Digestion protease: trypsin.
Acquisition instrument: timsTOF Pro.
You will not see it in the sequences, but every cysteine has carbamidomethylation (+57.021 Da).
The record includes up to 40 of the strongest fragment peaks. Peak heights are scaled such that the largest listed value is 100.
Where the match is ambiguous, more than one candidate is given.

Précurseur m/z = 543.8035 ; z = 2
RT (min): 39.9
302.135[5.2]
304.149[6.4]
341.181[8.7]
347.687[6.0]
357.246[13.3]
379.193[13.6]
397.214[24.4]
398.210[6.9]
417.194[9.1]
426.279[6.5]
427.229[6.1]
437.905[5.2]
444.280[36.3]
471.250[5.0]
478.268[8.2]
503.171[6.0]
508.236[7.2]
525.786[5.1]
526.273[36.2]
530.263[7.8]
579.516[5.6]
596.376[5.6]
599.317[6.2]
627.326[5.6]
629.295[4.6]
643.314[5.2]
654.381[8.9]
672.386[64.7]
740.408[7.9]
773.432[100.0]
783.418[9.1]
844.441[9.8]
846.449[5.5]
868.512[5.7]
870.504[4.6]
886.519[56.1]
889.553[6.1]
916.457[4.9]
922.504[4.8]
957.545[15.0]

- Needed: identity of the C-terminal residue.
  It is lysine (K).

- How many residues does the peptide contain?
  10 residues in total.

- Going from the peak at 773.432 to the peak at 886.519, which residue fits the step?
  The distance between the peaks is 113.087, which fits the residue mass of leucine or isoleucine (L/I), 113.084.

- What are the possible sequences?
  EAITEVSPIK
Estimated confidence: 99%

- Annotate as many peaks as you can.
  y3 357.246
y4 444.280
y6 672.386
y7 773.432
y8 886.519
y9 957.545
b6 643.314
y6-H2O 654.381
y8-H2O 868.512
internal TEVS 417.194

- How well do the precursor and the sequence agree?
  Referenced to the computed m/z of 543.8057, the error is -4.0 ppm.